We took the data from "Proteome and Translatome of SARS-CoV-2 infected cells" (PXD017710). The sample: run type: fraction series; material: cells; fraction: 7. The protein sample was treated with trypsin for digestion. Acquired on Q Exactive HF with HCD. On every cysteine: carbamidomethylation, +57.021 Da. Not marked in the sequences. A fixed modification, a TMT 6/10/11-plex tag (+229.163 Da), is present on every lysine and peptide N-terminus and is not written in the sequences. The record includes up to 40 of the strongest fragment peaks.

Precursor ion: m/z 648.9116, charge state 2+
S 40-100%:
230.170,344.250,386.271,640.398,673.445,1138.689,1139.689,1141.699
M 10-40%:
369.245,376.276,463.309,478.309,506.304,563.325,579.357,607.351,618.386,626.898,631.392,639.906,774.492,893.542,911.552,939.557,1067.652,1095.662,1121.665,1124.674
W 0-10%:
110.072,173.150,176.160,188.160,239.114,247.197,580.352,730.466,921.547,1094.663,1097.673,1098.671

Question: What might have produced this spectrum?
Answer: RHTPLSK - almost certain, 99%

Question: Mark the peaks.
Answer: 673.445 (y4), 230.170 (tag ion), 640.398 (precursor-NH3^2+), 386.271 (b1), 774.492 (y5), 911.552 (y6), 463.309 (y2), 376.276 (y1), 639.906 (precursor-H2O^2+), 506.304 (b2-NH3), 607.351 (b3-NH3), 893.542 (y6-H2O), 110.072 (H immonium), 921.547 (b6)

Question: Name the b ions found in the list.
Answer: b1 and b6.

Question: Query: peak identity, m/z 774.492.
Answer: At m/z 774.492 the ion is y5, which denotes the last 5 residues (TPLSK), charge 1+.

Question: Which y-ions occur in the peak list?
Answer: y1, y2, y4, y5 and y6.

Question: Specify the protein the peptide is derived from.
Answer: Small ubiquitin-related modifier 3 (SUMO3, P55854), residues 35 to 41 (not unique: other genes encoding it, 1).